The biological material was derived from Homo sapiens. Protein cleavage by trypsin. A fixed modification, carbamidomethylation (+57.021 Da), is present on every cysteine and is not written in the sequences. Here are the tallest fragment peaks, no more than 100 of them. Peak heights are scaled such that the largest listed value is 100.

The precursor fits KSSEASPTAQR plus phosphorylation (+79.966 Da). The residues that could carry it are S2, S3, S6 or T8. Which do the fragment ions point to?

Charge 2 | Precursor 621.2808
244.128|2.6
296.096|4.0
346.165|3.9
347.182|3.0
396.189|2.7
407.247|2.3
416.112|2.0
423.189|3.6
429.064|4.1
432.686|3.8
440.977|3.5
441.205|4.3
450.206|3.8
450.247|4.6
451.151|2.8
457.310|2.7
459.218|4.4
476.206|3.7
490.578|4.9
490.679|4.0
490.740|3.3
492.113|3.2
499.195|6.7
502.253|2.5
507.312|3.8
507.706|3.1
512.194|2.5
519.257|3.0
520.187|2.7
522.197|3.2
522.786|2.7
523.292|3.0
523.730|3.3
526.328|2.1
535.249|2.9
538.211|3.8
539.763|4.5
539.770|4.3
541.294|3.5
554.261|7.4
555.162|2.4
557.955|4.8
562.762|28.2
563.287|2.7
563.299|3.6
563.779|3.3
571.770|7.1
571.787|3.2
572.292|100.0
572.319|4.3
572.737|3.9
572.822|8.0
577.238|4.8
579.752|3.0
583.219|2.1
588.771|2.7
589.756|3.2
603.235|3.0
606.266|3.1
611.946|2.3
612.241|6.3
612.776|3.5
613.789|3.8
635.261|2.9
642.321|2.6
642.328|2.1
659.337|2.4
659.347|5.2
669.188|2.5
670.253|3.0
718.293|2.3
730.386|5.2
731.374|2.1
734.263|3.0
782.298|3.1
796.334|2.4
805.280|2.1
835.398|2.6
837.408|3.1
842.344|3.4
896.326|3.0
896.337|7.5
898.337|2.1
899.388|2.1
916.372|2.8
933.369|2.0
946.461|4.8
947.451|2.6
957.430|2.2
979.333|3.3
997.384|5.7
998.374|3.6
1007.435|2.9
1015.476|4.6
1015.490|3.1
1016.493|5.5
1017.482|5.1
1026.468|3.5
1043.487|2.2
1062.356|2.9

b2 at 296.096 and y9 at 946.461 will fit S2 but will not fit S3. The fragment evidence, y6 at 659.347, y7 at 730.386 and y9 at 946.461, agrees with S2 but not with S6. The observation of y6 at 659.347, y7 at 730.386 and y9 at 946.461 is consistent with S2 and inconsistent with T8. Modified at S2: KS[Phospho]SEASPTAQR.

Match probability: 98%
Explained peaks: y5 = 572.319, y6 = 659.347, y7 = 730.386, y9 = 946.461, b2 = 296.096, b5 = 583.219, b6 = 670.253, y6-17 = 642.321, y10-98 = 1015.476, prec-98^2 = 572.292, prec-17^2 = 612.776